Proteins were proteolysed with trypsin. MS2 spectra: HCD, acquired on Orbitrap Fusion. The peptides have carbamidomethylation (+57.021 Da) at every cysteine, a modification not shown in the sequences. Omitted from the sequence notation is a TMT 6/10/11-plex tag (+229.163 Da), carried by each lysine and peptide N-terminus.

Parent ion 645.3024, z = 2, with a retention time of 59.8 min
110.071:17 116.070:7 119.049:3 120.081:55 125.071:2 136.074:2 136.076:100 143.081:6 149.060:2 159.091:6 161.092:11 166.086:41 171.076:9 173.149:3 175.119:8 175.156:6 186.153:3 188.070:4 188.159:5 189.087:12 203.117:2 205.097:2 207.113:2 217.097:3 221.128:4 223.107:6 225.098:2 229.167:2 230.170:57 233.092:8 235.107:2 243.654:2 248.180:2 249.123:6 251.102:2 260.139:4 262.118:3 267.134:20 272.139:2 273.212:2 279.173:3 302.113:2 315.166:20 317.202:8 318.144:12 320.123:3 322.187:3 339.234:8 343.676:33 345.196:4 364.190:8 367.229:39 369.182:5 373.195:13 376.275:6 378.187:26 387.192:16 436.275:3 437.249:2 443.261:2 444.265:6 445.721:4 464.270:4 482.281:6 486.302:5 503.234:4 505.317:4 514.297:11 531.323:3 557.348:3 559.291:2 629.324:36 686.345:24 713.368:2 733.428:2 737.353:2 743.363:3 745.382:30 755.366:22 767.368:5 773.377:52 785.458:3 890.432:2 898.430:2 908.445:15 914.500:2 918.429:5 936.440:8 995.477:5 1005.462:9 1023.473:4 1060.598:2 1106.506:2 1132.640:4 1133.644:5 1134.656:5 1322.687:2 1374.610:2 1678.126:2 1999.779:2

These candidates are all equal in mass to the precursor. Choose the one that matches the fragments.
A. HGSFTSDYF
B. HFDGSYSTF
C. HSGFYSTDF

Candidate B, HFDGSYSTF. For the b and y ions, the match counts are 2 for A, 11 for B and 3 for C.

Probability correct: 99%
Peak labels:
  166.086 y1
  267.134 y2
  367.229 b1
  514.297 b2
  629.324 b3
  686.345 b4
  343.676 b4^2
  773.377 b5
  387.192 b5^2
  936.440 b6
  1023.473 b7
  249.123 y2-18
  755.366 b5-18
  378.187 b5-18^2
  918.429 b6-18
  1005.462 b7-18
  503.234 b7-18^2
  1106.506 b8-18
  339.234 a1
  486.302 a2
  745.382 a5
  908.445 a6
  995.477 a7
  161.092 internal ST-28
  171.076 internal ST-18
  189.087 internal ST
  223.107 internal SY-28
  233.092 internal SY-18
  251.102 internal SY
  320.123 internal FDG
  110.071 imm H
  120.081 imm F
  136.076 imm Y
  230.170 whole tag